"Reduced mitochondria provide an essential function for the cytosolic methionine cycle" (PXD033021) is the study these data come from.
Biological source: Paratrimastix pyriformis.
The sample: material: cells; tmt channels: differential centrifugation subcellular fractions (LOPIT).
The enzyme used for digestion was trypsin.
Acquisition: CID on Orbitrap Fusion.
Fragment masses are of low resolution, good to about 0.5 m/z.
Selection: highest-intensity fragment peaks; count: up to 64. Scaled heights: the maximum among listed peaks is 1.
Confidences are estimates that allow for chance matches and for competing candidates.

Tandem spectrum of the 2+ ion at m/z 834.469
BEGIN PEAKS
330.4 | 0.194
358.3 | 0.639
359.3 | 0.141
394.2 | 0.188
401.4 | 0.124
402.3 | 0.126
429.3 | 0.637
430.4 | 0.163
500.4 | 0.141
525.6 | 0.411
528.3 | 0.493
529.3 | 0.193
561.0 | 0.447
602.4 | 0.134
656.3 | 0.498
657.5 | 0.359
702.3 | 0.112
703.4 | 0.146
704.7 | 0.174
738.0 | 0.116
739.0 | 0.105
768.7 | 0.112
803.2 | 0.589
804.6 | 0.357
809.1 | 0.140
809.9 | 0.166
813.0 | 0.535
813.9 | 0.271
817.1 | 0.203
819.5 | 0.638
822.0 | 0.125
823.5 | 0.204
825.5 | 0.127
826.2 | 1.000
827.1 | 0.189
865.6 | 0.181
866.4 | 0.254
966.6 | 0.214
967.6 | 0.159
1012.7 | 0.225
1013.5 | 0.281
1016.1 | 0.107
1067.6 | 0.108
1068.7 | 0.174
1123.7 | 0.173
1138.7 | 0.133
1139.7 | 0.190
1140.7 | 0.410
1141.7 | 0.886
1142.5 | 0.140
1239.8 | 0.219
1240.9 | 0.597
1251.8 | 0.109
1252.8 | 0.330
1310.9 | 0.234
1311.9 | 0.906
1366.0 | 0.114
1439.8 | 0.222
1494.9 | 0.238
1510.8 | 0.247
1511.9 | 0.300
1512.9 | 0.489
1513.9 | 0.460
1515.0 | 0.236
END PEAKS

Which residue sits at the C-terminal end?
Arginine, written R.

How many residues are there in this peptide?
Residue count: 12.

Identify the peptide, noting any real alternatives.
(tmt)-QAVQFYTALLER
ID confidence: very strong, 99%

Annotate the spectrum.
{"a1": 330.4, "b1": 358.3, "b1 iso1": 359.3, "a2": 401.4, "b2": 429.3, "b2 iso1": 430.4, "a3": 500.4, "b3": 528.3, "b3 iso1": 529.3, "b4": 656.3, "y6": 702.3, "precursor-H2O^2": 825.5, "y7": 865.6, "b6": 966.6, "b6 iso1": 967.6, "y8": 1012.7, "b7": 1067.6, "b8": 1138.7, "y9": 1140.7, "y10": 1239.8, "b9": 1251.8, "y11": 1310.9}

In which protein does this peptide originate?
ALG-2 interacting protein X (PAPYR_5852, A0ABQ8UGS3), residues 640 to 651.